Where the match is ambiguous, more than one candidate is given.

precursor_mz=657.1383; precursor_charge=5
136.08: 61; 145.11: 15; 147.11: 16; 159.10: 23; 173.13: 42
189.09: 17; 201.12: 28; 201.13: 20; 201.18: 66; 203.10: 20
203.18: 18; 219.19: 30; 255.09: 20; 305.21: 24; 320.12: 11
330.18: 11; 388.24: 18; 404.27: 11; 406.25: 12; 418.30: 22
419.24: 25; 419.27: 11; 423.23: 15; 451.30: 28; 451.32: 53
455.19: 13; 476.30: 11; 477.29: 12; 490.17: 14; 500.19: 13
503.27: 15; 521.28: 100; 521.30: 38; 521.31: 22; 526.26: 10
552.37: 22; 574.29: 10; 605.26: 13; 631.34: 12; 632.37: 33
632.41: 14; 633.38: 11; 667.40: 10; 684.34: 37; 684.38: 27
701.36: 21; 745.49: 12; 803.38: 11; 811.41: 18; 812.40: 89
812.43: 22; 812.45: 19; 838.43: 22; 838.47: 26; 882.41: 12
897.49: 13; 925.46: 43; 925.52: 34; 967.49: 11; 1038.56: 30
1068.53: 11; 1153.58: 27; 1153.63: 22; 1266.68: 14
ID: (itraq8)-TDYQLIDISEDGFVSLLTEN(deam)GNTK(itraq8)
Estimated probability: 85%
Other contenders: (itraq8)-TDYQLIDISEDGFVSLLTENGN(deam)TK(itraq8), 10%
The peaks do not settle the modification site.
Modified residues: an iTRAQ 8-plex tag on the N-terminus, deamidation on N20 and an iTRAQ 8-plex tag on K24; Chemical formula: C130[13C]14H229N33[15N]2O51; Error: -7.9 ppm; Matched intensity: 37%; Bonds covered: 12 of 23; Precursor neutral mass: 3280.655 Da
What each peak is for the first candidate:
451.32  y1+
552.37  y2+
838.47  y5+
967.49  y6+
1068.53  y7+
406.25  b1+
521.28  b2+
684.34  b3+
812.40  b4+
1038.56  b6+
1153.58  b7+
1266.68  b8+
526.26  y7-NH3++
503.27  b2-H2O+
320.12  DGF internal
136.08  Imm-Y
305.21  whole tag

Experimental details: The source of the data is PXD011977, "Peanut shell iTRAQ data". The sample under study is from Arachis hypogaea. Experimental condition: run type: fraction series; material: shell; extract: high-pH reversed-phase peptide fraction; itraq channels: mixed treatment conditions. enzyme=trypsin. Recorded on TripleTOF 5600.